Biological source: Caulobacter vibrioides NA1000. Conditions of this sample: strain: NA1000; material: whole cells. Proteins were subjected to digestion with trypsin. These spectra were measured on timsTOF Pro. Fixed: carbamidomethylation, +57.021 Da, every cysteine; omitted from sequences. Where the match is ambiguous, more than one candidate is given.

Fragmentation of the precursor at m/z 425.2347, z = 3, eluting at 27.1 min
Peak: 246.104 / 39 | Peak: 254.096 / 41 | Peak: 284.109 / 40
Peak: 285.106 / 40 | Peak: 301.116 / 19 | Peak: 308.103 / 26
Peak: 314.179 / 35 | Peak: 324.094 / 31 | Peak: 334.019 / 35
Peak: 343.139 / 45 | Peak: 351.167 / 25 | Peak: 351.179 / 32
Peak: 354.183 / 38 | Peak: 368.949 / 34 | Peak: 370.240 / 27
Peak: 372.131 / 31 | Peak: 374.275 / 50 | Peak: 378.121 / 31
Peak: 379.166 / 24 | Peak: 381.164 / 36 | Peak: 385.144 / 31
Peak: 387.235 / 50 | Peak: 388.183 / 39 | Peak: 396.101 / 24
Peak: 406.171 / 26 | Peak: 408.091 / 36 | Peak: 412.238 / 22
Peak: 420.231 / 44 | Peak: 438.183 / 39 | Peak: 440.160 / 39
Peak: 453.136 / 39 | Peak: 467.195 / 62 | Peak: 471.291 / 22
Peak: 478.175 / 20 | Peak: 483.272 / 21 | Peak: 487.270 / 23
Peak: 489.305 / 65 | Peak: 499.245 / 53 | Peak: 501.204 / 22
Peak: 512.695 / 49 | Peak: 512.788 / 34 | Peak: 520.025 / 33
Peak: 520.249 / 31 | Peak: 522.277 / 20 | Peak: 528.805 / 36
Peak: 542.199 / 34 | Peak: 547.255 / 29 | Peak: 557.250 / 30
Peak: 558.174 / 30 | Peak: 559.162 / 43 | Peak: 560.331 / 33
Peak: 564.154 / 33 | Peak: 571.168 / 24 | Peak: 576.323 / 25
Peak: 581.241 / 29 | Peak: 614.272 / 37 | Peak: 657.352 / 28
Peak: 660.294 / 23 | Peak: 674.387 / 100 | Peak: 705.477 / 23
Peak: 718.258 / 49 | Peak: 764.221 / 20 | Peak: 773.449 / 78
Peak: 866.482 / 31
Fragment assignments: 374.28 -> y3 +VKK, 489.31 -> y4 +D, 560.33 -> y5 +A, 674.39 -> y6 +N, 773.45 -> y7 +V, 387.24 -> y7 2+, 471.29 -> y4-H2O, 657.35 -> y6-NH3
Possible peptides:
1) NSWLVNADVKK (confident)
Modifications: none
Elemental formula: C57H92N16O17
Monoisotopic mass: 1272.6826 Da
Error: -0.3 ppm
Intensity explained: 19%
Bonds covered: 5 of 10
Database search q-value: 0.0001
Neutral mass: 1272.682 Da
Order not fixed by the main ion series: N1-L4, V9-K11